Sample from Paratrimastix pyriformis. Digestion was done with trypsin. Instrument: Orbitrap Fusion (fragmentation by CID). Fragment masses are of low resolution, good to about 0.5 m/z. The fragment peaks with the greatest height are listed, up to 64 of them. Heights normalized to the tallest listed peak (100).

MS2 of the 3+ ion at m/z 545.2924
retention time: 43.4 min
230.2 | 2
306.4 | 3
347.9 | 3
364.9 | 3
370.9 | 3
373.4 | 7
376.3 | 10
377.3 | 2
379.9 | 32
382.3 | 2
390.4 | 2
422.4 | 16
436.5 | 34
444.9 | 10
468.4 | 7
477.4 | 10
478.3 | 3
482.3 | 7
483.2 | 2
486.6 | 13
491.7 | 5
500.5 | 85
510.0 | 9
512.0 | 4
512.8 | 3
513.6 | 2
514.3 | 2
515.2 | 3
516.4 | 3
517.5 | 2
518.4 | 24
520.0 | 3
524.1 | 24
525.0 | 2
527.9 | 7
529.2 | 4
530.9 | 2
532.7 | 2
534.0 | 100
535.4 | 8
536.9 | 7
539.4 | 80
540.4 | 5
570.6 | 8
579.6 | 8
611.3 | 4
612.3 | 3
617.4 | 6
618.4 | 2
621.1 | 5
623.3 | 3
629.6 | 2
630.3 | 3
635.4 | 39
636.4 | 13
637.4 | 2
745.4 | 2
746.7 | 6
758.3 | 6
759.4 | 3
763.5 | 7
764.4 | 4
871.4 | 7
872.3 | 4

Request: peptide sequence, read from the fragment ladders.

Precursor record: m/z 545.2924 | charge 3+ | neutral mass 1632.855 Da.

From the C-terminus, the y series, with water plus one proton (19.018) as its origin:
y1 376.3: +357.3 = K(+229.16)
y2 477.4: +101.1 = T
y4 635.4: +158.0 = a gap (could be A + S, or G + T, in either order)
y5 763.5: +128.1 = Q
Gap from the last y ion to MH+: 870.4 = a gap of unknown composition

b ions read from the N-terminal end; the starting point is a proton (1.007):
b2 482.3: +481.3 = a gap (could be D + H, after taking off the terminal +229.16, in either order)
b3 611.3: +129.0 = E
b4 758.3: +147.0 = tentatively F, or M(+15.99)
b5 871.4: +113.1 = L/I

Partial sequence: [481.3]E[147.0]LQ[158.0]TK[TMT6plex]. L is written for L/I.

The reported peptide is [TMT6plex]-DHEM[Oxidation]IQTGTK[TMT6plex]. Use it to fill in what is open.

[TMT6plex]-DH accounts for the 481.3 gap (calc. 481.249).
M[Oxidation] accounts for the 147.0 gap (calc. 147.035).
TG accounts for the 158.0 gap (calc. 158.069).
Its calculated mass is 1632.855 Da, and the precursor gives 1632.855.

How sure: 99%
Ions assigned:
b6²⁺	500.5
prec-H2O³⁺	539.4
y4	635.4
b5²⁺	436.5
b4²⁺	379.9
y4 isotope	636.4
y1	376.3
y2	477.4
y5	763.5
b2	482.3
b5	871.4
b4	758.3
y4-H2O	617.4
b5 isotope	872.3
y5 isotope	764.4
b3	611.3
y2 isotope	478.3
b4 isotope	759.4
y5²⁺	382.3
y1 isotope	377.3
y4-H2O isotope	618.4
b2 isotope	483.2